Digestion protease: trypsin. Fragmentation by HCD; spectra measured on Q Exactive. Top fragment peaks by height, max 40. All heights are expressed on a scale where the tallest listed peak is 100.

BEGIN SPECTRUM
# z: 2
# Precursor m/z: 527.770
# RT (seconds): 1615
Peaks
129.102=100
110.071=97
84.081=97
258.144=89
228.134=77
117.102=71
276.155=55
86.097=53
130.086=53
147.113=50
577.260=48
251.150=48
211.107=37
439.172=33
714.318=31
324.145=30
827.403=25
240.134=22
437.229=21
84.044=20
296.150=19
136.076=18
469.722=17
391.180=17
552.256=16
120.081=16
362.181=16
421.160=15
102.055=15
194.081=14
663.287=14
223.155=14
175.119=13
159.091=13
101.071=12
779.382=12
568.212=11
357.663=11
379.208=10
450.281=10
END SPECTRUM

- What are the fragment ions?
  - 84.044: imm E-H2O
- 84.081: imm K-NH3
- 86.097: imm L/I
- 101.071: imm Q
- 102.055: imm E
- 110.071: imm H
- 129.102: y1-H2O
- 130.086: y1-NH3
- 147.113: y1
- 159.091: imm W
- 211.107: b2-NH3
- 223.155: int(LH-CO)
- 228.134: b2
- 251.150: int(LH)
- 258.144: y2-H2O
- 276.155: y2
- 296.150: int(HW-CO)
- 324.145: int(HW)
- 357.663: y5^2+
- 379.208: int(QLH)
- 391.180: y3
- 437.229: int(LHW)
- 439.172: int(HWD)
- 469.722: y7-NH3^2+
- 552.256: int(LHWD)
- 568.212: int(HWDE)
- 577.260: y4
- 714.318: y5
- 779.382: b6
- 827.403: y6

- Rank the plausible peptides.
  VQLHWDEK, probability 0.99

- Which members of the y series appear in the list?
  y1, y2, y3, y4, y5 and y6.

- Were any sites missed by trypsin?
  Missed cleavages: none.